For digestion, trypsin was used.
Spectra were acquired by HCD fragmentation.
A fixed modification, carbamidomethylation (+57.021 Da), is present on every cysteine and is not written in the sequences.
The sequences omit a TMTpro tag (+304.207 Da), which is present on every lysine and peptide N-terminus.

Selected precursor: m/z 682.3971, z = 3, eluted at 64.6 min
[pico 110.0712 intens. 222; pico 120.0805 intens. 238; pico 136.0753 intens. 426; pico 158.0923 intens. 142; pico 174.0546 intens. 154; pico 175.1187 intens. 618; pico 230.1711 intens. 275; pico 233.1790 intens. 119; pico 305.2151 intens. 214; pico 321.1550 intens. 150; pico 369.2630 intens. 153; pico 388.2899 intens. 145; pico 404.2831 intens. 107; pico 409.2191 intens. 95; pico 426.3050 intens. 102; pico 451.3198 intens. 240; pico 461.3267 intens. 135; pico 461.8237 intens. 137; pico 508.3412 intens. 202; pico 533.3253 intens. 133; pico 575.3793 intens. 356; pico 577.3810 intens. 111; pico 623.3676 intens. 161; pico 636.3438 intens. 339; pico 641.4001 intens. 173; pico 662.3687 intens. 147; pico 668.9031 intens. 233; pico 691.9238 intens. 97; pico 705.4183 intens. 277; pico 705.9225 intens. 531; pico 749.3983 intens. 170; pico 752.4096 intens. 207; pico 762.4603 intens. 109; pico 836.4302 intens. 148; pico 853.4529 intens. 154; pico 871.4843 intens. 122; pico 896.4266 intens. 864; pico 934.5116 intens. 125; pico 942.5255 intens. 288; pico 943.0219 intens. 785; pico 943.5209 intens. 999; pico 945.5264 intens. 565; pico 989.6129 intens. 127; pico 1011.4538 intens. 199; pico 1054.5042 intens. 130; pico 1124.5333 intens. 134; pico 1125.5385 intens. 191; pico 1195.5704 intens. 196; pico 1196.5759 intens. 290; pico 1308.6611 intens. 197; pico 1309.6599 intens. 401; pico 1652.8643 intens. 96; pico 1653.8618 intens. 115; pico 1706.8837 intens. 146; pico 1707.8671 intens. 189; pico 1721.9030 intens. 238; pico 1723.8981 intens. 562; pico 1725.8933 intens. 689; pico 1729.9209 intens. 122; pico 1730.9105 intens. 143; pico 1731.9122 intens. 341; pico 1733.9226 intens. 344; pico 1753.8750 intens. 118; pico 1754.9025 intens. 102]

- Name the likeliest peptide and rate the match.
  KLALDMEINAYR
Confidence: 0.99

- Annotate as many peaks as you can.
  imm Y at 136.08; y1-17 at 158.09; y1 at 175.12; cleaved tag at 305.22; y2-17 at 321.16; b1^2 at 369.26; y3 at 409.22; b3^2 at 461.33; b3^2 iso1 at 461.82; b5^2 at 575.38; y5 at 636.34; b7^2 at 705.42; y7 at 896.43; y8 at 1011.45; y9 at 1124.53; y10 at 1195.57; y10 iso1 at 1196.58; y11 at 1308.66

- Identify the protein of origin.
  Lamin-B2 (LMNB2, Q03252), residues 381 to 392.

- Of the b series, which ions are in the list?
  b1, b3, b5 and b7.